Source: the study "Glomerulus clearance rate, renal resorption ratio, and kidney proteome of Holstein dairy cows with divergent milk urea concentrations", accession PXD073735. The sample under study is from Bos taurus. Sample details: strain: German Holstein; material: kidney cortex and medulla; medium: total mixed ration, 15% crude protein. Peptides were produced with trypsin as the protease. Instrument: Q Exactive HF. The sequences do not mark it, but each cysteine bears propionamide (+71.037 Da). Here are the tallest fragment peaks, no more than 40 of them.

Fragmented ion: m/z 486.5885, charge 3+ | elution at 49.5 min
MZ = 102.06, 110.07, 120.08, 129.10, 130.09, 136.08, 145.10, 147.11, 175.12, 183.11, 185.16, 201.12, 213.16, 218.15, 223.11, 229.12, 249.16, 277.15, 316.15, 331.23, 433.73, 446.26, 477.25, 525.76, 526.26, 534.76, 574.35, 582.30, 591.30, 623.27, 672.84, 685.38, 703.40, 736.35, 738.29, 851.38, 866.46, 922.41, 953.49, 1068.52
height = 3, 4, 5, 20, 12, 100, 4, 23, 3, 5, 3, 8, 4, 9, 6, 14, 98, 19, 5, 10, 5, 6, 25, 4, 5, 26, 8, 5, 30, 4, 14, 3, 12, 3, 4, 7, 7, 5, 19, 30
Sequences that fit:
1. LYIDSYEKDLAK 99%
Precursor mass error: -0.9 ppm | Explained intensity: 90% | Bonds covered: 11 of 11 | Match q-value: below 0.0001
Assignments: [(102.06, "imm(E)"), (129.10, "y1-H2O+"), (130.09, "y1-NH3+"), (136.08, "imm(Y)"), (147.11, "y1+"), (201.12, "y2-NH3+"), (218.15, "y2+"), (229.12, "int ID"), (249.16, "a2+"), (277.15, "b2+"), (316.15, "int IDS"), (331.23, "y3+"), (433.73, "y7++"), (446.26, "y4+"), (477.25, "y8++"), (525.76, "y9-H2O++"), (526.26, "y9-H2O++ M+1"), (534.76, "y9++"), (574.35, "y5+"), (582.30, "y10-H2O++"), (591.30, "y10++"), (672.84, "y11++"), (703.40, "y6+"), (866.46, "y7+"), (953.49, "y8+"), (1068.52, "y9+")]